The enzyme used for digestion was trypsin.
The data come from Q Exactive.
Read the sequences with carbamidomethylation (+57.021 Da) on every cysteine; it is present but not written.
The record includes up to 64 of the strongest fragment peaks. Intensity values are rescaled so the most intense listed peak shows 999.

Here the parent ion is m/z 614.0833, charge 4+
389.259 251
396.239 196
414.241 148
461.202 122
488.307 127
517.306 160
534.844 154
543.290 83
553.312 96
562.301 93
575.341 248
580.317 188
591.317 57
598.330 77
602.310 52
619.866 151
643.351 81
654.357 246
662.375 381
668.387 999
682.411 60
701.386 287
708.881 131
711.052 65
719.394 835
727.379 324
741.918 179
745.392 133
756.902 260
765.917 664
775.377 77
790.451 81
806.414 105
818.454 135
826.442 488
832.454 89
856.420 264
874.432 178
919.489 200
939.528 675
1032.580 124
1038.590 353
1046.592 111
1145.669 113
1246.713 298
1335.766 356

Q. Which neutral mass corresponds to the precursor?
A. It comes to 2452.304 Da, via (m/z − 1.00728) × 4.

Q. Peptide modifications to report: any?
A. Negative.

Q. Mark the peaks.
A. 414.241 -> b4; 461.202 -> int(PSFE); 517.306 -> y5; 580.317 -> b6-H2O; 598.330 -> b6; 619.866 -> y12++; 654.357 -> y6; 668.387 -> y13++; 727.379 -> b7-H2O; 741.918 -> y14++; 745.392 -> b7; 790.451 -> y15++; 826.442 -> y8; 856.420 -> b8-H2O; 874.432 -> b8; 919.489 -> y17-H2O++; 939.528 -> y9; 1038.590 -> y10; 1335.766 -> y13

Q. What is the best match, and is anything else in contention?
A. EGKVPSFEPFPSLVLTAHGIEAK
Confidence in the match: 99%
Next best: none found